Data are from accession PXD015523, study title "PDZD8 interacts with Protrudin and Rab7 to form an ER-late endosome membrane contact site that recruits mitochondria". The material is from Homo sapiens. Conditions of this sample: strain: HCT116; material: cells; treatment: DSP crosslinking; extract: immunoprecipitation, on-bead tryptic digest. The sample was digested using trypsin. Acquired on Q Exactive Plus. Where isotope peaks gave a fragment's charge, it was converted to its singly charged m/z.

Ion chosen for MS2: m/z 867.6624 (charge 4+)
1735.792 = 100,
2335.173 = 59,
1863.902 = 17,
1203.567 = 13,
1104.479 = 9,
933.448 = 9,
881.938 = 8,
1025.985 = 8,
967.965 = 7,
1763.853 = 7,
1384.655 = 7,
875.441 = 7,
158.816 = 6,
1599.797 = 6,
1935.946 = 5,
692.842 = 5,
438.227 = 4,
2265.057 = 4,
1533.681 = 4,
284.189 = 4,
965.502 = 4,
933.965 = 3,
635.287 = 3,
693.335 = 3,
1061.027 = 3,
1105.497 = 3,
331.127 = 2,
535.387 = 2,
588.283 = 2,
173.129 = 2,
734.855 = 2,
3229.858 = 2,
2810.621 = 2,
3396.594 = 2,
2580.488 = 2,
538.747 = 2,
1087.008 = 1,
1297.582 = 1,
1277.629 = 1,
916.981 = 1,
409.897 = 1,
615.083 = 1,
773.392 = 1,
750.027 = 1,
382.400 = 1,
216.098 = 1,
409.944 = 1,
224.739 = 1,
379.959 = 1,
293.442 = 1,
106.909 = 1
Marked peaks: 875.441: y8; 438.227: y8 2+; 1384.655: y13; 692.842: y13 2+; 1599.797: y15; 881.938: y16 2+; 588.283: y16 3+; 1863.902: y17; 967.965: y18 2+; 2265.057: y21; 1104.479: b11; 1203.567: b12; 1533.681: b15; 173.129: a2
Putative peptide: LSSVSSHDSGFVSQDATYSKPPSPMPSDITSQK [0.90]
Mods: none
Molecular formula: C148H231N39O55S
Calculated monoisotopic mass: 3466.6198 Da
Mass error: +0.2 ppm
Explained intensity: 27%
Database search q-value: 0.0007
Protein match: Protein MTSS 2 (MTSS2, Q765P7)
Location: 320-352
Protein's organism: Homo sapiens
Order not fixed by the main ion series: L1-F11, S13-D15, S19-K20, P21-M25, P26-K33